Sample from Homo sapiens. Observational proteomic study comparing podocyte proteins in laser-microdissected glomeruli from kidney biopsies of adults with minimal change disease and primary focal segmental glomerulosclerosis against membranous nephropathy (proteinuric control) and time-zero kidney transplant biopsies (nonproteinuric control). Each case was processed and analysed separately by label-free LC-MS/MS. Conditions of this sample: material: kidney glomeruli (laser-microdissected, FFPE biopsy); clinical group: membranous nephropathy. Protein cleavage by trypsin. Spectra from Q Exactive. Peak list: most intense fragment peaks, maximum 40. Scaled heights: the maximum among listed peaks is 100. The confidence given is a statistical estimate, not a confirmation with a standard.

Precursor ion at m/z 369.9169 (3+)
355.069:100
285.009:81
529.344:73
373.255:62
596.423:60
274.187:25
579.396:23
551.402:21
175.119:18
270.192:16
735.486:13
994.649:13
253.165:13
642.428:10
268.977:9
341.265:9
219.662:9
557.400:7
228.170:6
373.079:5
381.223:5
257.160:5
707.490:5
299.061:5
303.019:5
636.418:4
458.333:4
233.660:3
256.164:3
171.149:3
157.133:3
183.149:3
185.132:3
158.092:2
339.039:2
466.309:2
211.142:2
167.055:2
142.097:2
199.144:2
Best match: IRVPLK(+27.99)VVR
Est. probability: 90%
Modified residues: formylation on K6
Calculated monoisotopic mass: 1106.7288 Da
Mass error: +0.1 ppm
Share of listed intensity explained: 52%
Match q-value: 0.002
Neutral mass: 1106.729 Da
Assigned peaks: 175.119 = y1, 274.187 = y2, 373.255 = y3, 529.344 = y4, 642.428 = y5, 994.649 = y8, 270.192 = b2, 185.132 = b3^2, 466.309 = b4, 233.660 = b4^2, 579.396 = b5, 735.486 = b6, 158.092 = y1-17, 257.160 = y2-17, 253.165 = b2-17, 341.265 = a3, 551.402 = a5, 707.490 = a6, 171.149 = VV-28 internal, 183.149 = PL-28 internal, 199.144 = VV internal, 211.142 = PL internal, 228.170 = K(+27.99)V-28 internal, 256.164 = K(+27.99)V internal